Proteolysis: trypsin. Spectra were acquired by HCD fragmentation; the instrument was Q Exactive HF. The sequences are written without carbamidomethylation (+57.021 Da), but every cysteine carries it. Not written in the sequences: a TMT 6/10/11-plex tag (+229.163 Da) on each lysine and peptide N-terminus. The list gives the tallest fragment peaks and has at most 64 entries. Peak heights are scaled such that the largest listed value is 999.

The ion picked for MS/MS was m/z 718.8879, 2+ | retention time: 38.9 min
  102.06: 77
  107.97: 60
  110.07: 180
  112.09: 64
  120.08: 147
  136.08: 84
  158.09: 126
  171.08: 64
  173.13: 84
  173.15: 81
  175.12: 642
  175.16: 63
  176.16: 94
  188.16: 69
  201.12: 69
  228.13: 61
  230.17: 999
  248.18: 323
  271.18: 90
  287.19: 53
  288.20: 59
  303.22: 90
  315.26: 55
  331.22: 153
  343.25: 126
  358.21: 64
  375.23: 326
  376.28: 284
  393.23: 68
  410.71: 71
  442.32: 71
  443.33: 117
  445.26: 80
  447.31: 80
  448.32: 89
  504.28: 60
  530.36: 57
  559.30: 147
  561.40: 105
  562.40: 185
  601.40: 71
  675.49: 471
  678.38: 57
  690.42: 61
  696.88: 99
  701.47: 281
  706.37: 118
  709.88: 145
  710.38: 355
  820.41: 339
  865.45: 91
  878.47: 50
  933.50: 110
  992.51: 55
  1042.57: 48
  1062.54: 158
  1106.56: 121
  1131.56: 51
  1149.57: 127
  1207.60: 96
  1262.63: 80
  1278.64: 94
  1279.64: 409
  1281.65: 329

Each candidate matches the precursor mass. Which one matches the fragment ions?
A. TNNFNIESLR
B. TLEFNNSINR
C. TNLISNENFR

The answer is A. Per candidate, the matched b and y ions number 15 for A, 4 for B and 6 for C.

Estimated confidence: 99%
Explained peaks: 175.12 is y1 +R; 288.20 is y2 +L; 375.23 is y3 +S; 504.28 is y4 +E; 878.47 is y7 +FNI; 992.51 is y8 +N; 1106.56 is y9 +N; 331.22 is b1 +T; 445.26 is b2 +N; 559.30 is b3 +N; 706.37 is b4 +F; 820.41 is b5 +N; 933.50 is b6 +I; 1062.54 is b7 +E; 1149.57 is b8 +S; 158.09 is y1-NH3; 271.18 is y2-NH3; 358.21 is y3-NH3; 1131.56 is b8-H2O; 303.22 is a1; 678.38 is a4; 709.88 is parent-H2O(2+); 710.38 is parent-NH3(2+); 102.06 is Imm-E; 112.09 is Imm-R-NH3; 120.08 is Imm-F; 230.17 is intact tag